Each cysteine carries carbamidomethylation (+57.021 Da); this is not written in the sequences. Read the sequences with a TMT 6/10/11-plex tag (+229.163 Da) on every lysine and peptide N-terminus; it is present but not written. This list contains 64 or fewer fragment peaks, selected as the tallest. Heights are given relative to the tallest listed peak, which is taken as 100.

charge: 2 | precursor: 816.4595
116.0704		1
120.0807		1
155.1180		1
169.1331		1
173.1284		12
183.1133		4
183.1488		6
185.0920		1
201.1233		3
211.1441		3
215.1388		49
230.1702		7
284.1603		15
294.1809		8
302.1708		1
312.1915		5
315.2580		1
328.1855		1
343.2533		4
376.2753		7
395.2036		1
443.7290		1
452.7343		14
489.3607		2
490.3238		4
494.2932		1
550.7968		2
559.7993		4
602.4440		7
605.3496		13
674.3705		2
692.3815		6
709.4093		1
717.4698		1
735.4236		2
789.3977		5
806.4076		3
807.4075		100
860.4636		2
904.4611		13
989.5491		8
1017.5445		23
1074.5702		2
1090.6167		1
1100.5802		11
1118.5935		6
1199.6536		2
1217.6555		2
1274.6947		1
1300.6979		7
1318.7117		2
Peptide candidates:
1. LFDSDPITVTVPV 99%
Calculated monoisotopic mass: 1630.9021 Da | Error: +1.4 ppm | Protein match: Clusterin (CLU, P10909) | Protein positions: 409-421 | Organism: Homo sapiens | Order not shown by the fragments: P12-V13
Peak assignments:
215.1388	y2
343.2533	b1
490.3238	b2
605.3496	b3
692.3815	b4
807.4075	b5
904.4611	b6
1017.5445	b7
1118.5935	b8
1217.6555	b9
1318.7117	b10
674.3705	b4-H2O
789.3977	b5-H2O
1100.5802	b8-H2O
1199.6536	b9-H2O
1300.6979	b10-H2O
315.2580	a1
989.5491	a7
173.1284	int. TV-CO
183.1133	int. TV-H2O
183.1488	int. PI-CO
201.1233	int. TV
211.1441	int. PI
284.1603	int. TVT-H2O
294.1809	int. PIT-H2O
302.1708	int. TVT
312.1915	int. PIT
120.0807	imm F
230.1702	tag ion

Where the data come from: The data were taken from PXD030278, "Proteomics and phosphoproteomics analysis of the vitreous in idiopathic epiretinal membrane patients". The material is from Homo sapiens. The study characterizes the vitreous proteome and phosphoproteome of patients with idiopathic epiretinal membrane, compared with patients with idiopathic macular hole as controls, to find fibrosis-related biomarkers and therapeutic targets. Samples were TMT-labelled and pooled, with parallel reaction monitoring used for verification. Recorded for this sample: material: vitreous humor. enzyme=trypsin. Tandem mass spectra were obtained on Orbitrap Exploris 480 by means of HCD fragmentation.